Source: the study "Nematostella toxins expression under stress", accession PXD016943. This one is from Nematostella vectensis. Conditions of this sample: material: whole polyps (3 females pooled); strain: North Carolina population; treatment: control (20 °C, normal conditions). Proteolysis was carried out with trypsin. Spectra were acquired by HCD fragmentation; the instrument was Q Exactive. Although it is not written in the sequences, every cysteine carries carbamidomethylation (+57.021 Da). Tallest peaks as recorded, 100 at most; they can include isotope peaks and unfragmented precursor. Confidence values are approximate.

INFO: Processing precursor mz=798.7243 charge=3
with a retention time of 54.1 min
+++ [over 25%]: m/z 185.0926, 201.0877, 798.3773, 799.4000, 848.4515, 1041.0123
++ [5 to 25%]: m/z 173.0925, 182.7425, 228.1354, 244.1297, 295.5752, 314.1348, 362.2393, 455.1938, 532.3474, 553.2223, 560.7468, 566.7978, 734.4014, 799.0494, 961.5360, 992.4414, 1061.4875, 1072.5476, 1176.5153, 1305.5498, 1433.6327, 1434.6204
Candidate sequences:
1. [Acetyl]-AAEPTREYTDEQLNSDAVSKK: confident, 99%
Modifications: acetylation on the N-terminus
Molecular formula: C100H160N28O40
Calculated mass: 2393.1347 Da
Precursor mass error: +6.8 ppm
Intensity explained: 59%
Organism: Nematostella vectensis
Precursor neutral mass: 2393.151 Da
Stretches of unproven order: A1-A2, P4-T9, S15-D16, A17-V18, S19-K21
Assigned peaks: 848.4515 y8 | 185.0926 b2 | 201.0877 internal AE | 1041.0123 y18^2 | 1176.5153 b10 | 314.1348 b3 | 961.5360 y9 | 228.1354 internal LN | 1433.6327 b12 | 1305.5498 b11 | 532.3474 y5 | 734.4014 y7 | 1061.4875 b9 | 362.2393 y3 | 1072.5476 y10-NH3 | 173.0925 internal AE-CO